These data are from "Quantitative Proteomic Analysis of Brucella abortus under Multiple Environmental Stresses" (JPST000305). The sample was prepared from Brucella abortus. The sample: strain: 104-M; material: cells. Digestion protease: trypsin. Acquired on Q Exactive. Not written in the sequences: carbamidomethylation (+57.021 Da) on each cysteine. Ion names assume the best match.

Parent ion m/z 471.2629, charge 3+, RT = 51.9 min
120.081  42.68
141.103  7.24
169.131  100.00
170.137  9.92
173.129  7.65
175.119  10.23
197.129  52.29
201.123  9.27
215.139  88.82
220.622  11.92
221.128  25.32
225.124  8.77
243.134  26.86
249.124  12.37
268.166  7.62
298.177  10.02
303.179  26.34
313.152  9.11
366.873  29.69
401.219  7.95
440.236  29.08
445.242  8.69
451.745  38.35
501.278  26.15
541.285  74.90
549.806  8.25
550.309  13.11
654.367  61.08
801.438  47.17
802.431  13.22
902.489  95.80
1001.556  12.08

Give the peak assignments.
ion	m/z
y1 +R	175.119
y3 +GA	303.179
y4 +H	440.236
y4(2+)	220.622
y5 +T	541.285
y6 +I	654.367
y7 +F	801.438
y7(2+)	401.219
y8 +T	902.489
y8(2+)	451.745
y9 +V	1001.556
y9(2+)	501.278
y10(2+) +P	549.806
y10(3+)	366.873
b2 +EL	243.134
b2-H2O	225.124
a2	215.139
int VT-CO	173.129
int PV	197.129
int VT	201.123
int TF-CO	221.128
int TF	249.124
int APV	268.166
int PVT	298.177
int PVTF	445.242
immonium F	120.081

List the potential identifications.
ELAPVTFITHGAR
Chance of being right: 0.99